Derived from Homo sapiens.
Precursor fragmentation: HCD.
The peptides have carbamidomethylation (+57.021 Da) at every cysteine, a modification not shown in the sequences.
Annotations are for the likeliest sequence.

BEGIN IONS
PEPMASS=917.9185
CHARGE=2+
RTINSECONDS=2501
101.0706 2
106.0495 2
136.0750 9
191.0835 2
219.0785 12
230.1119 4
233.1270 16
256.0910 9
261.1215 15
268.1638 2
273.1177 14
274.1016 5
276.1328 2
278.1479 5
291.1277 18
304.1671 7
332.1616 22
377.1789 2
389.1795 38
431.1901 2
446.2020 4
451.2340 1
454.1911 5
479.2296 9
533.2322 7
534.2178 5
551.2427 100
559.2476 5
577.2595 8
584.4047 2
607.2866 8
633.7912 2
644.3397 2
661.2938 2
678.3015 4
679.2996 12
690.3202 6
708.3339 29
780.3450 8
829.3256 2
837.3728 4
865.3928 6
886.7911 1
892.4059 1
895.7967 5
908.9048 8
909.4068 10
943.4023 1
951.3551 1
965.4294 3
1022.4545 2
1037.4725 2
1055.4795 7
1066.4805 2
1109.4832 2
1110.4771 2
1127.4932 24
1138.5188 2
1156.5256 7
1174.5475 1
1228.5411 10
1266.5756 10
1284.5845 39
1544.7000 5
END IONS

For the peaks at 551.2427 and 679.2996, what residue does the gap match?
The distance between the peaks is 128.0569, which fits the residue mass of glutamine (Q), 128.0586.

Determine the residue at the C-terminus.
It is serine (S).

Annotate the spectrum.
101.0706	immonium Q
106.0495	y1
136.0750	immonium Y
191.0835	a2
219.0785	b2
230.1119	int(QT)
233.1270	int(PY-CO)
261.1215	int(PY)
268.1638	b3-CH4SO
273.1177	y3-H2O
274.1016	y3-NH3
276.1328	int(FQ)
291.1277	y3
304.1671	a3
332.1616	b3
377.1789	int(FQT)
389.1795	int(QPY)
446.2020	int(PYQG)
451.2340	a4
454.1911	y4
479.2296	b4
533.2322	y5-H2O
534.2178	y5-NH3
551.2427	y5
577.2595	int(PSYTQ)
607.2866	b5
644.3397	b6-CH4SO
661.2938	y6-H2O
679.2996	y6
690.3202	b6-H2O
708.3339	b6
780.3450	y7
908.9048	parent-H2O²⁺
909.4068	parent-NH3²⁺
943.4023	y8
1037.4725	b9-H2O
1055.4795	b9
1109.4832	y10-H2O
1110.4771	y10-H2O M+1
1127.4932	y10
1138.5188	b10-H2O
1156.5256	b10
1228.5411	y11
1266.5756	b11-H2O
1284.5845	b11
1544.7000	b13

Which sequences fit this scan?
1. M(ox)ALFQTPSYTQPYQGS (almost certain)